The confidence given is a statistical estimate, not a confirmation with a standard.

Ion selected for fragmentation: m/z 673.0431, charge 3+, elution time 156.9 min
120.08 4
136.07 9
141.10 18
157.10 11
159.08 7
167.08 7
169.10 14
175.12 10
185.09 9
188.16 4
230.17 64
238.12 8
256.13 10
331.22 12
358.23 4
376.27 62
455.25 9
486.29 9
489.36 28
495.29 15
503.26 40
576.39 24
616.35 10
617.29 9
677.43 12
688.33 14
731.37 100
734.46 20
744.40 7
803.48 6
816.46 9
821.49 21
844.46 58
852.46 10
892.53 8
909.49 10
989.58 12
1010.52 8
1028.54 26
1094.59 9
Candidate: [+229.1629]-TGDLDLPSPASGTSLK[+229.1629]
Est. probability: 0.99
Close rivals: none close
Modifications: a TMT 6/10/11-plex tag on the N-terminus and a TMT 6/10/11-plex tag on K16
Chemical formula: C82[13C]8H151N19[15N]2O30
Calculated monoisotopic mass: 2016.1145 Da
Error: -3.5 ppm
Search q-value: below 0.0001
Source protein: Procollagen C-endopeptidase enhancer 1 (Pcolce, O08628)
Position in protein: 389-404
Residues the ladder does not order: G2-D3, P7-S8
Assignments:
mz,ion
731.37,b5
230.17,cleaved tag
376.27,y1
844.46,b6
503.26,b3
489.36,y2
1028.54,b8
576.39,y3
821.49,y6
734.46,y5
141.10,internal-PA-CO
495.29,y8++
169.10,internal-PA
677.43,y4
989.58,y8
331.22,b1
157.10,internal-PS-CO
256.13,internal-SPA
616.35,b4
816.46,a6
486.29,y8-H2O++
185.09,internal-PS
892.53,y7
1010.52,b8-H2O
238.12,internal-SPA-H2O
167.08,internal-PS-H2O
159.08,internal-AS
803.48,y6-H2O

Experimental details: Species listed for the study: Mus musculus and Rattus norvegicus. The protease used was trypsin. Instrument: Q Exactive HF.